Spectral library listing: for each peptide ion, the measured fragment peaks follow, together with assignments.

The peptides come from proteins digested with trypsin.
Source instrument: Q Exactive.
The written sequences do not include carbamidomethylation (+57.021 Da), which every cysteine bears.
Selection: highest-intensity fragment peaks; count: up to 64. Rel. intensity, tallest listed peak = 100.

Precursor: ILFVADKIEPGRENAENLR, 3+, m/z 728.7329
m/z 175.119: 6 [y1] / m/z 183.150: 5 / m/z 199.181: 8 [a2] / m/z 211.145: 4 / m/z 227.176: 14 [b2] / m/z 229.094: 6 /
m/z 233.166: 2 [internal-LF-CO] / m/z 247.145: 3 [internal-FV] / m/z 261.161: 2 [internal-LF] / m/z 274.188: 2 / m/z 282.182: 5 / m/z 302.898: 2 /
m/z 315.168: 3 [internal-ADK] / m/z 328.162: 4 / m/z 371.240: 2 / m/z 374.245: 5 [b3] / m/z 392.645: 4 / m/z 392.677: 2 /
m/z 392.722: 2 / m/z 394.177: 2 / m/z 398.241: 1 / m/z 437.292: 4 / m/z 458.263: 7 / m/z 511.327: 1 /
m/z 548.322: 2 / m/z 585.359: 2 / m/z 604.866: 2 / m/z 611.282: 2 / m/z 669.284: 2 / m/z 684.421: 3 /
m/z 691.372: 4 / m/z 699.363: 9 [y12(2+)] / m/z 720.832: 4 / m/z 813.464: 8 / m/z 821.426: 3 / m/z 847.932: 5 [y15-NH3(2+)] /
m/z 855.468: 7 / m/z 856.942: 3 / m/z 870.494: 9 / m/z 887.514: 17 / m/z 926.544: 2 / m/z 965.453: 3 /
m/z 998.586: 30 / m/z 1036.055: 6 [y18(2+)] / m/z 1036.529: 7 / m/z 1059.496: 6 / m/z 1064.522: 6 / m/z 1130.533: 15 /
m/z 1138.560: 6 [y10-NH3] / m/z 1155.578: 35 / m/z 1235.833: 2 / m/z 1267.595: 2 [y11-NH3] / m/z 1284.633: 8 [y11] / m/z 1525.809: 56 [y13] /
m/z 1530.469: 2 / m/z 1570.565: 5 / m/z 1570.837: 6 / m/z 1640.841: 32 [y14] / m/z 1711.873: 62 [y15] / m/z 1810.942: 46 [y16] /
m/z 1871.558: 2 / m/z 1906.542: 2 / m/z 1939.979: 6 / m/z 1958.011: 100 [y17]
Match confidence: 99%

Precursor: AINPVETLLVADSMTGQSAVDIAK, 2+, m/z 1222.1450
m/z 169.134: 6 [internal-PV-CO] / m/z 173.128: 5 / m/z 185.129: 7 [b2] / m/z 197.129: 5 [internal-PV] / m/z 201.124: 5 [y2-NH3] / m/z 218.150: 5 [y2] /
m/z 239.860: 4 / m/z 250.136: 5 / m/z 293.160: 8 / m/z 298.175: 7 / m/z 299.171: 4 [b3] / m/z 310.152: 6 /
m/z 311.171: 11 [internal-NPV] / m/z 322.588: 4 / m/z 326.172: 35 [internal-PVE] / m/z 331.236: 6 [y3] / m/z 387.153: 31 / m/z 387.188: 13 /
m/z 396.943: 5 / m/z 400.265: 5 / m/z 405.708: 5 / m/z 409.208: 19 / m/z 410.167: 5 / m/z 427.221: 11 [internal-PVET] /
m/z 440.214: 10 [internal-NPVE] / m/z 442.158: 9 / m/z 446.262: 29 [y4] / m/z 517.564: 6 / m/z 522.293: 16 / m/z 523.254: 10 /
m/z 540.305: 21 [internal-PVETL] / m/z 545.330: 9 [y5] / m/z 636.339: 10 / m/z 651.082: 8 / m/z 653.389: 12 [internal-PVETLL] / m/z 703.401: 19 [y7] /
m/z 704.310: 14 / m/z 707.374: 14 [b7-H2O] / m/z 725.377: 10 [b7] / m/z 752.453: 9 / m/z 820.457: 12 [b8-H2O] / m/z 823.486: 7 /
m/z 838.471: 13 [b8] / m/z 888.484: 30 [y9] / m/z 989.528: 21 [y10] / m/z 1000.639: 9 / m/z 1063.428: 11 / m/z 1158.583: 16 /
m/z 1207.598: 56 [y12] / m/z 1217.078: 9 / m/z 1235.278: 10 / m/z 1322.621: 55 [y13] / m/z 1393.668: 100 [y14] / m/z 1492.735: 89 [y15] /
m/z 1548.502: 14 / m/z 1548.741: 89 / m/z 1605.823: 63 [y16] / m/z 1718.874: 15 / m/z 1819.951: 23 [y18] / m/z 1948.997: 13 [y19] /
m/z 1960.923: 12
Match confidence: 99%

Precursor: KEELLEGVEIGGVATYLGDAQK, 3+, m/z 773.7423
m/z 171.113: 7 [internal-IG] / m/z 187.144: 45 / m/z 199.181: 9 [internal-LL-CO] / m/z 214.119: 6 [internal-GGV] / m/z 215.139: 39 / m/z 227.176: 7 [internal-LL] /
m/z 228.135: 15 [internal-IGG] / m/z 237.123: 9 [internal-TY-CO] / m/z 240.134: 8 [b2-H2O] / m/z 243.134: 6 [internal-EL] / m/z 244.094: 6 [internal-GDA] / m/z 257.161: 8 [y2-H2O] /
m/z 258.145: 15 [b2] / m/z 265.119: 6 [internal-TY] / m/z 275.171: 7 [y2] / m/z 286.140: 9 [internal-EGV] / m/z 296.197: 8 / m/z 311.172: 7 /
m/z 318.146: 6 / m/z 329.183: 6 [y3-NH3] / m/z 340.188: 7 / m/z 346.209: 22 [y3] / m/z 357.177: 7 [internal-EIGG] / m/z 363.203: 11 /
m/z 371.229: 8 / m/z 461.236: 15 [y4] / m/z 494.273: 13 / m/z 500.273: 10 [b4] / m/z 503.284: 11 / m/z 518.258: 68 [y5] /
m/z 581.304: 9 [y12-H2O(2+)] / m/z 602.353: 7 / m/z 613.359: 12 [b5] / m/z 631.342: 65 [y6] / m/z 682.341: 6 / m/z 715.438: 10 /
m/z 742.399: 18 [b6] / m/z 770.396: 6 / m/z 794.406: 56 [y7] / m/z 799.420: 34 [b7] / m/z 862.431: 6 / m/z 880.481: 7 [b8-H2O] /
m/z 895.454: 73 [y8] / m/z 898.489: 42 [b8] / m/z 941.532: 64 / m/z 947.462: 7 / m/z 948.480: 15 [y9-H2O] / m/z 966.488: 86 [y9] /
m/z 971.496: 9 / m/z 1009.523: 13 [b9-H2O] / m/z 1027.532: 100 [b9] / m/z 1065.558: 8 [y10] / m/z 1104.589: 10 / m/z 1122.581: 21 [y11] /
m/z 1134.559: 11 / m/z 1140.615: 10 [b10] / m/z 1161.607: 26 / m/z 1179.604: 45 [y12] / m/z 1197.630: 6 [b11] / m/z 1218.639: 30 /
m/z 1236.646: 6 [b12-H2O] / m/z 1254.659: 70 [b12] / m/z 1332.726: 18 / m/z 1353.725: 9 [b13]
Match confidence: 99%

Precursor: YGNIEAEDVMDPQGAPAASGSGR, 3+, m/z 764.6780
m/z 101.071: 5 [imm. Q] / m/z 102.055: 8 [imm. E] / m/z 104.053: 6 [imm. M] / m/z 110.071: 5 / m/z 115.086: 18 / m/z 136.076: 16 [imm. Y] /
m/z 141.102: 11 / m/z 169.097: 13 / m/z 171.076: 8 / m/z 173.128: 15 / m/z 175.118: 47 [y1] / m/z 185.164: 93 /
m/z 187.070: 4 / m/z 189.086: 15 / m/z 198.086: 9 / m/z 198.123: 3 / m/z 199.071: 9 / m/z 200.139: 5 /
m/z 201.123: 13 / m/z 213.159: 48 / m/z 217.082: 24 / m/z 221.092: 4 [b2] / m/z 226.118: 25 [internal-GAP] / m/z 240.133: 9 [internal-APA] /
m/z 244.092: 7 / m/z 257.196: 4 / m/z 282.179: 7 / m/z 283.139: 14 [internal-PQG] / m/z 288.202: 13 / m/z 300.192: 11 /
m/z 312.154: 4 / m/z 315.176: 4 / m/z 327.128: 5 / m/z 331.126: 11 / m/z 335.133: 15 [b3] / m/z 375.196: 5 /
m/z 376.193: 4 [y4] / m/z 401.284: 15 / m/z 414.201: 4 / m/z 431.187: 14 [b4-NH3] / m/z 432.170: 4 / m/z 442.308: 6 /
m/z 463.222: 9 [y5] / m/z 514.370: 4 / m/z 534.264: 14 [y6] / m/z 605.302: 11 [y7] / m/z 628.414: 25 / m/z 685.325: 3 [y8-NH3] /
m/z 702.351: 100 [y8] / m/z 757.453: 11 / m/z 814.477: 100 / m/z 830.410: 35 [y10] / m/z 885.512: 100 / m/z 892.355: 4 [b8] /
m/z 986.558: 61 / m/z 1055.516: 12 [y12] / m/z 1082.583: 4 / m/z 1083.589: 14 / m/z 1100.608: 58 / m/z 1211.625: 6 /
m/z 1229.637: 27 / m/z 1298.663: 13 / m/z 1300.646: 4 / m/z 1316.677: 100
Match confidence: 99%

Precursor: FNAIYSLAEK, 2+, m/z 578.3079
m/z 102.055: 2 [imm. E] / m/z 111.996: 1 / m/z 120.081: 74 [imm. F] / m/z 126.055: 3 / m/z 129.103: 8 [y1-H2O] / m/z 130.086: 5 [y1-NH3] /
m/z 136.076: 10 [imm. Y] / m/z 147.113: 8 [y1] / m/z 157.134: 4 [internal-AI-CO] / m/z 158.092: 3 [internal-NA-CO] / m/z 165.103: 1 / m/z 173.129: 6 /
m/z 175.087: 2 / m/z 175.119: 7 / m/z 183.113: 3 / m/z 183.149: 15 / m/z 185.128: 5 [internal-AI] / m/z 186.087: 4 [internal-NA] /
m/z 189.087: 2 / m/z 199.109: 1 / m/z 200.794: 1 / m/z 201.124: 9 / m/z 205.101: 4 / m/z 211.144: 4 /
m/z 217.097: 18 / m/z 227.102: 1 / m/z 233.092: 1 [internal-YS-H2O] / m/z 234.123: 5 [a2] / m/z 240.134: 2 / m/z 245.092: 11 [b2-NH3] /
m/z 251.103: 2 [internal-YS] / m/z 254.150: 2 [internal-SLA-H2O] / m/z 258.145: 7 [y2-H2O] / m/z 262.119: 32 [b2] / m/z 272.161: 4 [internal-SLA] / m/z 276.155: 7 [y2] /
m/z 288.135: 7 / m/z 296.198: 2 / m/z 299.173: 2 [internal-NAI] / m/z 304.162: 7 / m/z 316.128: 1 [b3-NH3] / m/z 333.156: 14 [b3] /
m/z 346.176: 7 [internal-IYS-H2O] / m/z 347.194: 13 [y3] / m/z 364.188: 4 [internal-IYS] / m/z 383.205: 2 / m/z 401.218: 12 / m/z 417.214: 3 /
m/z 435.223: 7 [internal-AIYS] / m/z 460.276: 5 [y4] / m/z 534.252: 10 / m/z 536.263: 1 / m/z 547.312: 13 [y5] / m/z 647.334: 9 /
m/z 667.333: 2 / m/z 710.372: 26 [y6] / m/z 727.353: 4 / m/z 744.387: 61 / m/z 781.407: 2 / m/z 823.443: 11 /
m/z 824.436: 3 / m/z 841.443: 100 / m/z 894.491: 9 [y8] / m/z 1041.553: 2
Match confidence: 99%